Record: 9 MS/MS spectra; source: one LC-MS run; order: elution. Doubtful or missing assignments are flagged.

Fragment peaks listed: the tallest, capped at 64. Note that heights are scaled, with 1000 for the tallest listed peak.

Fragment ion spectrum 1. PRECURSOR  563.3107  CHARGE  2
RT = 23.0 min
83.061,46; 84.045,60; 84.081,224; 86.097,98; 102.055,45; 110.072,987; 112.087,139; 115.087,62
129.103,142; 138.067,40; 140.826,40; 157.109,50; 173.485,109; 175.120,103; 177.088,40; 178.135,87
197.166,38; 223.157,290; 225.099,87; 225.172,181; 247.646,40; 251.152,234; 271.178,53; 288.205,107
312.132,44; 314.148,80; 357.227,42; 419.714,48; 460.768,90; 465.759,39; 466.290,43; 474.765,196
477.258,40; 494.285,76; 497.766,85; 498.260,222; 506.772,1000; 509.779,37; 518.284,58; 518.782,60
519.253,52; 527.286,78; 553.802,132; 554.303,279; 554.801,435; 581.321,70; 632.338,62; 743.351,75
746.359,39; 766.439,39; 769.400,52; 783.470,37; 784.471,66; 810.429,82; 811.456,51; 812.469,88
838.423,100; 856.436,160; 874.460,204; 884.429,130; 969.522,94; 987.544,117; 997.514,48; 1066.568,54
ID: none found
Precursor neutral mass: 1124.607 Da

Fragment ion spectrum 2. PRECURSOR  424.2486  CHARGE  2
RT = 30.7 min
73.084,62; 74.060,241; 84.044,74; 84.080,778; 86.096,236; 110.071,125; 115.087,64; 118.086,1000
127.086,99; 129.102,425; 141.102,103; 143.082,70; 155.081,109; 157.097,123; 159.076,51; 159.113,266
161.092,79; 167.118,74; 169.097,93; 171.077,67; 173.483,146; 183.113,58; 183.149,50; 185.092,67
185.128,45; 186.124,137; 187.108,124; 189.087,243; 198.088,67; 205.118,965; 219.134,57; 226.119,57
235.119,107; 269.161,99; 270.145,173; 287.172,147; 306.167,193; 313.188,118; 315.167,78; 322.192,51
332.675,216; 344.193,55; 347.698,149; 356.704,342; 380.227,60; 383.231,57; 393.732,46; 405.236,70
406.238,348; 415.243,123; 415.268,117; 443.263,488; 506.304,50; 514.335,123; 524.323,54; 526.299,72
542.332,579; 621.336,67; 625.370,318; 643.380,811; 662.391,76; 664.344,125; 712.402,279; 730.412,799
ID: KGTGVVTSV
Conf.: 99%
Precursor mass error: +1.8 ppm; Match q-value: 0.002; From protein: Leucine--tRNA ligase, cytoplasmic (LARS1, Q9P2J5); Residues: 384-392; Precursor neutral mass: 846.483 Da
Ion assignments:
m/z 118.086: y1+
m/z 205.118: y2+
m/z 306.167: y3+
m/z 405.236: y4+
m/z 186.124: b2+
m/z 287.172: b3+
m/z 344.193: b4+
m/z 443.263: b5+
m/z 542.332: b6+
m/z 643.380: b7+
m/z 322.192: b7++
m/z 730.412: b8+
m/z 187.108: y2-H2O+
m/z 169.097: b2-NH3+
m/z 269.161: b3-H2O+
m/z 270.145: b3-NH3+
m/z 524.323: b6-H2O+
m/z 625.370: b7-H2O+
m/z 313.188: b7-H2O++
m/z 712.402: b8-H2O+
m/z 356.704: b8-H2O++
m/z 415.268: a5+
m/z 514.335: a6+
m/z 415.243: prec-H2O++
m/z 129.102: internal GV-CO
m/z 157.097: internal GV
m/z 159.076: internal GT
m/z 161.092: internal TS-CO
m/z 171.077: internal TS-H2O
m/z 189.087: internal TS
m/z 315.167: internal GTGV
m/z 74.060: imm T
m/z 84.080: imm K-NH3

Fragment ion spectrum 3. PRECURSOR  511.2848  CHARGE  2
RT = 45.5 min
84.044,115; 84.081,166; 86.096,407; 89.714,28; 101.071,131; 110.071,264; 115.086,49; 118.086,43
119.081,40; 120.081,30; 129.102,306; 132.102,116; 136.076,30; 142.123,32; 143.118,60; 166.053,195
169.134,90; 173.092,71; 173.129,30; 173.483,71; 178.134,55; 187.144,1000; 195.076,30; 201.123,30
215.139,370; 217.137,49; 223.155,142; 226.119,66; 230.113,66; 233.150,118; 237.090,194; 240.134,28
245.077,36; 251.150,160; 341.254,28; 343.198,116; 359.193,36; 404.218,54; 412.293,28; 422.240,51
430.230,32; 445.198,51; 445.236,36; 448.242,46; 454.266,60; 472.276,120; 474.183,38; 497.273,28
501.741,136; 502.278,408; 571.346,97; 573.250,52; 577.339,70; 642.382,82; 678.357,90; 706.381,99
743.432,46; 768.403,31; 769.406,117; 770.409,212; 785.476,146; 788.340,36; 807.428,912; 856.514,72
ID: TLTEKLVAM[Oxidation]
Conf.: 99%
Precursor mass error: +2.5 ppm; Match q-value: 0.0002; From protein: Transmembrane protein 98 (TMEM98, Q9Y2Y6); Residues: 103-111; Precursor neutral mass: 1020.555 Da
Ion assignments:
m/z 166.053: y1+
m/z 237.090: y2+
m/z 577.339: y5+
m/z 706.381: y6+
m/z 807.428: y7+
m/z 404.218: y7++
m/z 215.139: b2+
m/z 785.476: b7+
m/z 856.514: b8+
m/z 173.092: y2-CH4SO+
m/z 642.382: y6-CH4SO+
m/z 743.432: y7-CH4SO+
m/z 187.144: a2+
m/z 502.278: prec-H2O++
m/z 341.254: internal KLV
m/z 359.193: internal TEK
m/z 412.293: internal KLVA
m/z 472.276: internal LTEK
m/z 84.044: imm E-H2O
m/z 84.081: imm K-NH3
m/z 86.096: imm L/I

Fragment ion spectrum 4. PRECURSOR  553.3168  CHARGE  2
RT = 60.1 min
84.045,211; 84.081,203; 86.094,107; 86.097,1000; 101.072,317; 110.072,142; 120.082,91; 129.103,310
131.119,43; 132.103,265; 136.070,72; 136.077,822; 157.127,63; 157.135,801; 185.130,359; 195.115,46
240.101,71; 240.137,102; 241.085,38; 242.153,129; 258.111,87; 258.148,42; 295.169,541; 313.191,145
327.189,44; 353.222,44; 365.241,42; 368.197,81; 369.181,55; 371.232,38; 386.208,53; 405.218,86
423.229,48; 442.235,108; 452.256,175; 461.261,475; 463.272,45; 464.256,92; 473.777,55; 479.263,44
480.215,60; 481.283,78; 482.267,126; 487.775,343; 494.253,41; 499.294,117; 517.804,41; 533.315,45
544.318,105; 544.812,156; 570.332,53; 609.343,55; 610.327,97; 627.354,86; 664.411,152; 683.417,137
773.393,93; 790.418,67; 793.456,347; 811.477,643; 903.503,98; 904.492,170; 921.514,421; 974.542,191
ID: ALQEKLQYL
Conf.: 99%
Precursor mass error: +1.0 ppm; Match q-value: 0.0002; From protein: EVI5-like protein (EVI5L, Q96CN4); Residues: 606-614; Precursor neutral mass: 1104.619 Da
Ion assignments:
m/z 132.103: y1+
m/z 295.169: y2+
m/z 423.229: y3+
m/z 664.411: y5+
m/z 793.456: y6+
m/z 921.514: y7+
m/z 461.261: y7++
m/z 517.804: y8++
m/z 185.130: b2+
m/z 313.191: b3+
m/z 442.235: b4+
m/z 570.332: b5+
m/z 683.417: b6+
m/z 811.477: b7+
m/z 974.542: b8+
m/z 487.775: b8++
m/z 405.218: y3-H2O+
m/z 903.503: y7-H2O+
m/z 904.492: y7-NH3+
m/z 452.256: y7-H2O++
m/z 479.263: b8-NH3++
m/z 157.135: a2+
m/z 544.318: prec-H2O++
m/z 544.812: prec-NH3++
m/z 240.101: internal QE-H2O
m/z 240.137: internal EK-H2O
m/z 242.153: internal LQ
m/z 258.111: internal QE
m/z 258.148: internal EK
m/z 353.222: internal EKL-H2O
m/z 368.197: internal QEK-H2O
m/z 371.232: internal EKL
m/z 386.208: internal QEK
m/z 499.294: internal LQEK
m/z 533.315: internal KLQY
m/z 84.045: imm E-H2O
m/z 84.081: imm K-NH3
m/z 86.097: imm L/I
m/z 101.072: imm Q
m/z 136.077: imm Y

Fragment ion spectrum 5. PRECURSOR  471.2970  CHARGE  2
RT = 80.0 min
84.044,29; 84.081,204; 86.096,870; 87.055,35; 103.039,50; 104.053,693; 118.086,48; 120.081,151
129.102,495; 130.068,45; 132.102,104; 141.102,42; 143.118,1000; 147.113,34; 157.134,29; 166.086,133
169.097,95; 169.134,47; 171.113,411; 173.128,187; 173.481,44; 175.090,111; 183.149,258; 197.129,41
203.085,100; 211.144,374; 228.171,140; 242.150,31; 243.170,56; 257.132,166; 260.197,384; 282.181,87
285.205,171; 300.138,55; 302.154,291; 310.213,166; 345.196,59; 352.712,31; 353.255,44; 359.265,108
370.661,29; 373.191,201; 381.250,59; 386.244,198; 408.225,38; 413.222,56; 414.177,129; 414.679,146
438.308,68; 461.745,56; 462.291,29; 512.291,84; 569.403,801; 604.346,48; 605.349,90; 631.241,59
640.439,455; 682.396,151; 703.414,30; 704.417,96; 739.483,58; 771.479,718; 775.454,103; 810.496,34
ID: GLMAPLVKL
Conf.: 99%
Precursor mass error: +1.6 ppm; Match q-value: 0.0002; From protein: Calcium homeostasis endoplasmic reticulum protein (CHERP, Q8IWX8); Residues: 653-661; Precursor neutral mass: 940.579 Da
Ion assignments:
m/z 132.102: y1+
m/z 260.197: y2+
m/z 359.265: y3+
m/z 569.403: y5+
m/z 285.205: y5++
m/z 640.439: y6+
m/z 771.479: y7+
m/z 386.244: y7++
m/z 171.113: b2+
m/z 302.154: b3+
m/z 373.191: b4+
m/z 682.396: b7+
m/z 810.496: b8+
m/z 243.170: y2-NH3+
m/z 143.118: a2+
m/z 345.196: a4+
m/z 462.291: prec-H2O++
m/z 141.102: internal AP-CO
m/z 169.097: internal AP
m/z 175.090: internal MA-CO
m/z 183.149: internal PL-CO
m/z 203.085: internal MA
m/z 211.144: internal PL
m/z 228.171: internal VK
m/z 282.181: internal APL
m/z 300.138: internal MAP
m/z 310.213: internal PLV
m/z 381.250: internal APLV
m/z 413.222: internal LMAP
m/z 438.308: internal PLVK
m/z 84.081: imm K-NH3
m/z 86.096: imm L/I
m/z 104.053: imm M

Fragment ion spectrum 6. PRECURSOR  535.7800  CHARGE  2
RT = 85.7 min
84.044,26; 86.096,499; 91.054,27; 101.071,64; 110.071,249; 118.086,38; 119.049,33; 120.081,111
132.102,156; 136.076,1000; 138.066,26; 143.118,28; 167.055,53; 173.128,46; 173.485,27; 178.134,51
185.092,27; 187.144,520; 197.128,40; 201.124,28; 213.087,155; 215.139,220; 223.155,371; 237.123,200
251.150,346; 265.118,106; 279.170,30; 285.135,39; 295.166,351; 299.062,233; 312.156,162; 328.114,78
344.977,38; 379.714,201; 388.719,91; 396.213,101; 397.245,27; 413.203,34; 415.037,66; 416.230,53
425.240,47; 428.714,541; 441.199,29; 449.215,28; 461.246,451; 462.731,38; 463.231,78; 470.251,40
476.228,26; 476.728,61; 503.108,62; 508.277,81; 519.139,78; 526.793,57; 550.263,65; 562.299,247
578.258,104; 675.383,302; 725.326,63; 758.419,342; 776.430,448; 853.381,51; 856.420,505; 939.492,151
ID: TLPDDLHFL
Conf.: 95%
Precursor mass error: +1.0 ppm; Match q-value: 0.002; From protein: 5'-3' DNA helicase ZGRF1 (ZGRF1, Q86YA3); Residues: 1031-1039; Precursor neutral mass: 1069.545 Da
Ion assignments:
m/z 132.102: y1+
m/z 279.170: y2+
m/z 416.230: y3+
m/z 856.420: y7+
m/z 428.714: y7++
m/z 215.139: b2+
m/z 197.128: b2-H2O+
m/z 187.144: a2+
m/z 328.114: internal PDD
m/z 441.199: internal LPDD
m/z 578.258: internal PDDLH
m/z 725.326: internal PDDLHF
m/z 86.096: imm L/I
m/z 110.071: imm H
m/z 120.081: imm F
Further peaks fit a co-eluting peptide: HIPDVITYL, 2+, precursor 535.80. Ions: b2+ 251.150, y2+ 295.166, y3+ 396.213, b4+ 463.231, b5+ 562.299, b6+ 675.383, b7+ 776.430, b8+ 939.492

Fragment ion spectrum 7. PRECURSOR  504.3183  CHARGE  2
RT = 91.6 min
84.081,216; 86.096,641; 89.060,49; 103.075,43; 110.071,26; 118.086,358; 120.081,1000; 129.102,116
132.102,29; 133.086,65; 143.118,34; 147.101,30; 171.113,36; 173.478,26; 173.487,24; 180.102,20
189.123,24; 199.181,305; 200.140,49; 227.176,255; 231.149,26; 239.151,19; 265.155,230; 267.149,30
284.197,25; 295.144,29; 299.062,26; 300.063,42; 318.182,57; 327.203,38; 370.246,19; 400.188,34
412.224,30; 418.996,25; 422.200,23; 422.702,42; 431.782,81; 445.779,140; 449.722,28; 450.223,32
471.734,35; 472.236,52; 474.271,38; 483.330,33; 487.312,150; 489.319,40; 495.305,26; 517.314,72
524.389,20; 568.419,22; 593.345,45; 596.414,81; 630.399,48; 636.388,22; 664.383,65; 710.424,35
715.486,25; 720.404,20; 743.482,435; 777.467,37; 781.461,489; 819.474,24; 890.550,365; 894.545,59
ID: LLAKGLFFV
Conf.: 99%
Precursor mass error: +0.5 ppm; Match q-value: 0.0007; From protein: Proline-rich protein 5-like (PRR5L, Q6MZQ0); Residues: 101-109; Precursor neutral mass: 1006.622 Da
Ion assignments:
m/z 118.086: y1+
m/z 265.155: y2+
m/z 412.224: y3+
m/z 710.424: y6+
m/z 781.461: y7+
m/z 894.545: y8+
m/z 227.176: b2+
m/z 483.330: b5+
m/z 596.414: b6+
m/z 743.482: b7+
m/z 890.550: b8+
m/z 445.779: b8++
m/z 199.181: a2+
m/z 568.419: a6+
m/z 715.486: a7+
m/z 143.118: internal GL-CO
m/z 171.113: internal GL
m/z 200.140: internal AK
m/z 267.149: internal FF-CO
m/z 295.144: internal FF
m/z 318.182: internal GLF
m/z 370.246: internal LAKG
m/z 84.081: imm K-NH3
m/z 86.096: imm L/I
m/z 120.081: imm F

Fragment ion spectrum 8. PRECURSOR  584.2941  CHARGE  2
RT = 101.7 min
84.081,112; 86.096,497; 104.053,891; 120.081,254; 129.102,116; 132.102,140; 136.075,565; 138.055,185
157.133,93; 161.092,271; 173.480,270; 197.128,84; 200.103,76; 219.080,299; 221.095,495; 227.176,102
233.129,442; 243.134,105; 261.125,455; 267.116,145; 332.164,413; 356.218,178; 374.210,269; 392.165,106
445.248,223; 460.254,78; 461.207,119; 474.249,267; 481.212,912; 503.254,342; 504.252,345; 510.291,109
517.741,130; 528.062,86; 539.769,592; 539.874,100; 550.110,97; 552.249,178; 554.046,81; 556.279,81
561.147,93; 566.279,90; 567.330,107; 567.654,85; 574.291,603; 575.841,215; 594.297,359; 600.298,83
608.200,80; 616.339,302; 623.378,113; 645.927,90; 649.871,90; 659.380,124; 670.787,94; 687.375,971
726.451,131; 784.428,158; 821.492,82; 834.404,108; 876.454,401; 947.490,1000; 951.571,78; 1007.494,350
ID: AM[Oxidation]LLEIPYMA
Conf.: 99%
Precursor mass error: +1.8 ppm; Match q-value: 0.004; Precursor neutral mass: 1166.574 Da
Ion assignments:
m/z 221.095: y2+
m/z 481.212: y4+
m/z 594.297: y5+
m/z 219.080: b2+
m/z 332.164: b3+
m/z 445.248: b4+
m/z 574.291: b5+
m/z 687.375: b6+
m/z 784.428: b7+
m/z 947.490: b8+
m/z 510.291: b5-CH4SO+
m/z 556.279: b5-H2O+
m/z 623.378: b6-CH4SO+
m/z 659.380: a6+
m/z 227.176: internal LL
m/z 243.134: internal LE
m/z 261.125: internal M[Oxidation]L
m/z 356.218: internal LLE
m/z 374.210: internal M[Oxidation]LL
m/z 392.165: internal PYM
m/z 503.254: internal M[Oxidation]LLE
m/z 86.096: imm L/I
m/z 104.053: imm M
m/z 136.075: imm Y

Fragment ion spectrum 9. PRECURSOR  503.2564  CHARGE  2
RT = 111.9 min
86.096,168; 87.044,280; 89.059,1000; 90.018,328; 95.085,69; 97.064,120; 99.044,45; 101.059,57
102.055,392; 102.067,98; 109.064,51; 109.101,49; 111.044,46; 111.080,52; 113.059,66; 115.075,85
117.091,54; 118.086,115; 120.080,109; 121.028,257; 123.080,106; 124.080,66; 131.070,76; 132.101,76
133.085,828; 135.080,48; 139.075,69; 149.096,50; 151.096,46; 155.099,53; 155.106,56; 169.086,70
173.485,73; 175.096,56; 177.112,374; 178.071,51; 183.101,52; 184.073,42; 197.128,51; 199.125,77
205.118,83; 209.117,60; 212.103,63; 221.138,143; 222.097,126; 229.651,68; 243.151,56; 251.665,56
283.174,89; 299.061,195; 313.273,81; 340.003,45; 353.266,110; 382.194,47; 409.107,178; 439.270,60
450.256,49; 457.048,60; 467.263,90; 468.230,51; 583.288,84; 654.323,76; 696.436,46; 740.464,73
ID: [Gln->pyro-Glu]-QLPNFAFSV
Conf.: 90%
Precursor mass error: +1.5 ppm; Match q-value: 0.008; From protein: Ribosome quality control complex subunit TCF25 (TCF25, Q9BQ70); Residues: 414-422; Precursor neutral mass: 1004.498 Da
Ion assignments:
m/z 118.086: y1+
m/z 205.118: y2+
m/z 583.288: b5+
m/z 654.323: b6+
m/z 197.128: a2+
m/z 86.096: imm L/I
m/z 120.080: imm F

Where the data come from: Taxonomy: Homo sapiens. Experimental condition: run type: fraction series; strain: SK-N-MC expressing HLA-A*02:01; material: cells; health: Ewing sarcoma; treatment: interferon gamma; dose: 100 IU/mL; time: 24 h; extract: HLA class I peptides (bb7.2 immunoprecipitation); fraction: 1. No protease was used to prepare these peptides. Acquisition: HCD on Orbitrap Fusion.